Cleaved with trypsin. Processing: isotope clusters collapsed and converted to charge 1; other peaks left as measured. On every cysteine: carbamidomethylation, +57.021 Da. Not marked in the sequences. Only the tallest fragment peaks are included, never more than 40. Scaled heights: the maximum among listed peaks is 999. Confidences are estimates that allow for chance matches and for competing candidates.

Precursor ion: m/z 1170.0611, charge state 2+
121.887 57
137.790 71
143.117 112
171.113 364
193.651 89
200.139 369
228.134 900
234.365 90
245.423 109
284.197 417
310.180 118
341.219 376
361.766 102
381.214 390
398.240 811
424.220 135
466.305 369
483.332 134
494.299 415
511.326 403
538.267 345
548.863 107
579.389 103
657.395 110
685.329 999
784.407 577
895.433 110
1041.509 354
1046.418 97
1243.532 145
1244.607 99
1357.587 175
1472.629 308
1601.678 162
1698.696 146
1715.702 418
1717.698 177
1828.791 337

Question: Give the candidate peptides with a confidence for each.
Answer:
1. GILNIINEDNSDEQVFNNYK, probability 99%

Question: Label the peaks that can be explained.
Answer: {"y2": 310.18, "y3": 424.22, "y4": 538.27, "y5": 685.33, "y6": 784.41, "y8": 1041.51, "y11": 1357.59, "y12": 1472.63, "y13": 1601.68, "y14": 1715.70, "y15": 1828.79, "b2": 171.11, "b3": 284.20, "b4": 398.24, "b5": 511.33, "y7-NH3": 895.43, "y14-NH3": 1698.70, "b4-NH3": 381.21, "b5-NH3": 494.30, "a2": 143.12, "a5": 483.33, "LN-CO internal": 200.14, "LN internal": 228.13, "ILN internal": 341.22}

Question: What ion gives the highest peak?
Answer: The ion y5 accounts for m/z 685.329: the last 5 residues (FNNYK), charge 1+.